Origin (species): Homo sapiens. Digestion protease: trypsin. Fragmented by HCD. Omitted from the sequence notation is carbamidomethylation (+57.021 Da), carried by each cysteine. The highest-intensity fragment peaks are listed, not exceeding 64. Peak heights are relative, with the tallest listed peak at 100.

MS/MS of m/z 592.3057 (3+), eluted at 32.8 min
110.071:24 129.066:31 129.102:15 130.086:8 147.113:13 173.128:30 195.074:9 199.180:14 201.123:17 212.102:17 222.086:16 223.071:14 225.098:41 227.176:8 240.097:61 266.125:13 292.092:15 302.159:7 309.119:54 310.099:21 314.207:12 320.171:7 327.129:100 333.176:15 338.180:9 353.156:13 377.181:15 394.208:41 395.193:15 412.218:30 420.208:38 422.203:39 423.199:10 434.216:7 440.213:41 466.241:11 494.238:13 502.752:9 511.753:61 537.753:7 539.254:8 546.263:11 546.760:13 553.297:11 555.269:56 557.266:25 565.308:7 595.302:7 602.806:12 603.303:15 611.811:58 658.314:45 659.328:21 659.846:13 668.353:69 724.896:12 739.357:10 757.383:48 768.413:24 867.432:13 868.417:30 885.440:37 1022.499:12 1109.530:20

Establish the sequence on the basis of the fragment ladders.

The neutral mass calculated from the precursor m/z 592.3057 and charge 3+ is 1773.895 Da.

y ladder, read from the C-terminal end, beginning with water plus a proton (19.018):
y1 147.113: +128.095 = K
y 333.176: +186.063 = tentatively W, or A + D, or E + G, order unknown
y 420.208: +87.032 = S
y 557.266: +137.058 = H
y 658.314: +101.048 = T
y 757.383: +99.069 = V
y 885.440: +128.057 = Q
y 1022.499: +137.059 = H
y 1109.530: +87.031 = S
Delta mass, final y ion to intact peptide (MH+): 665.37 = an unread stretch

The b-ion series, read from the N-terminus, with a start of 1.007 (one proton):
b 240.097: +239.090 = an unread stretch
b 327.129: +87.032 = S
b 440.213: +113.084 = L/I
b 553.297: +113.084 = L/I

Joining the ladders at b 553.297 and y 1109.530: 113.08 = L/I

What the steps support is (239.090 Da)SLLLSHQVTHS(186.063 Da)K; they leave the rest open. Any L could be I.

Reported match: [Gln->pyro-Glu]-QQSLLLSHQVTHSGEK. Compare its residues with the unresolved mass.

239.090 Da is [Gln->pyro-Glu]-QQ, whose residues add up to 239.091.
186.063 Da is GE, whose residues add up to 186.064.
Total: 1773.901 Da calculated, 1773.895 Da from the precursor.

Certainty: 0.99
Peak identities:
imm. H 110.07
y1-H2O 129.10
y1-NH3 130.09
y1 147.11
int(SL-CO) 173.13
int(LL-CO) 199.18
int(SL) 201.12
a2 212.10
b2-H2O 222.09
b2-NH3 223.07
int(SH) 225.10
int(LL) 227.18
b2 240.10
int(HQ) 266.13
b3-H2O 309.12
b3-NH3 310.10
int(SLL) 314.21
int(LSH-H2O) 320.17
b3 327.13
y3 333.18
int(LSH) 338.18
int(SHQ) 353.16
a4 412.22
y4 420.21
b4-H2O 422.20
y8-H2O 2+ 434.22
b4 440.21
int(LSHQ) 466.24
y9-H2O 2+ 502.75
y9 2+ 511.75
y5-H2O 539.25
y10-H2O 2+ 546.26
y10-NH3 2+ 546.76
b5 553.30
y10 2+ 555.27
y5 557.27
y11-H2O 2+ 602.81
y11-NH3 2+ 603.30
y11 2+ 611.81
y6 658.31
y12-NH3 2+ 659.85
y12 2+ 668.35
y13 2+ 724.90
y7 757.38
y14 2+ 768.41
y8-H2O 867.43
y8-NH3 868.42
y8 885.44
y9 1022.50
y10 1109.53